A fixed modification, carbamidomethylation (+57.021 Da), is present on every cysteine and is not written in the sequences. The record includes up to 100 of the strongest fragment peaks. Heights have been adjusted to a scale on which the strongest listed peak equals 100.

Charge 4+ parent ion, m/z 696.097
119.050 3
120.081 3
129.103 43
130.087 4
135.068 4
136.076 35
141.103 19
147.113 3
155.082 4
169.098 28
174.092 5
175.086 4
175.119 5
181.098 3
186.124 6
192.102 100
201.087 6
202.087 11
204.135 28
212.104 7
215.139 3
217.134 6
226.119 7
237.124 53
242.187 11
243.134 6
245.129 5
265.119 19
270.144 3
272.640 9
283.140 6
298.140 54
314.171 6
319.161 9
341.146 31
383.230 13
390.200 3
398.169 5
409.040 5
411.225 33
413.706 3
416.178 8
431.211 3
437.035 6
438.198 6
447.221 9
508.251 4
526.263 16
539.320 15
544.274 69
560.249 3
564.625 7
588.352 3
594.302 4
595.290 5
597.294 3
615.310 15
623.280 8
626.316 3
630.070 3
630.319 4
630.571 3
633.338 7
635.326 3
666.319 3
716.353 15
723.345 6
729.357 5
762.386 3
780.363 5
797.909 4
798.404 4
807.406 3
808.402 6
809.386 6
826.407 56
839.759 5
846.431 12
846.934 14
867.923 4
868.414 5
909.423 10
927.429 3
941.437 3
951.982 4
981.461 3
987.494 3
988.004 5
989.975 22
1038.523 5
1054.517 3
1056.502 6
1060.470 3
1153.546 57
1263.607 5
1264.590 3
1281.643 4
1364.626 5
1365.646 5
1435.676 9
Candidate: YTPAELKPFWERPPQDPNAPGADGK - 0.99
Modifications: none
Peak identities: imm F = 120.081, y1-H2O = 129.103, y1-NH3 = 130.087, imm Y = 136.076, y1 = 147.113, y2-H2O = 186.124, y2 = 204.135, APG internal = 226.119, a2 = 237.124, b2 = 265.119, TPA internal = 270.144, y6++ = 272.640, PNA internal = 283.140, PAE internal = 298.140, AEL internal = 314.171, y3 = 319.161, PQD internal = 341.146, y4 = 390.200, DPNA internal = 398.169, PAEL internal = 411.225, y9++ = 413.706, PFW internal = 431.211, PPQD internal = 438.198, y5 = 447.221, PNAPGA internal = 508.251, y6-H2O = 526.263, PAELK internal = 539.320, y6 = 544.274, PFWE internal = 560.249, y7-H2O = 597.294, y7 = 615.310, PQDPNA internal = 623.280, y23++++ = 630.070, y23++++ isotope = 630.319, y23++++ 2nd isotope = 630.571, PFWER internal = 716.353, y8 = 729.357, y22+++ = 807.406, y9-NH3 = 809.386, y9 = 826.407, y23+++ = 839.759, y16++ = 867.923, y10 = 941.437, y18-NH3++ = 981.461, y18++ = 989.975, y13 = 1263.607

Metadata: The sample under study is from Homo sapiens. Method used for fragmentation: HCD.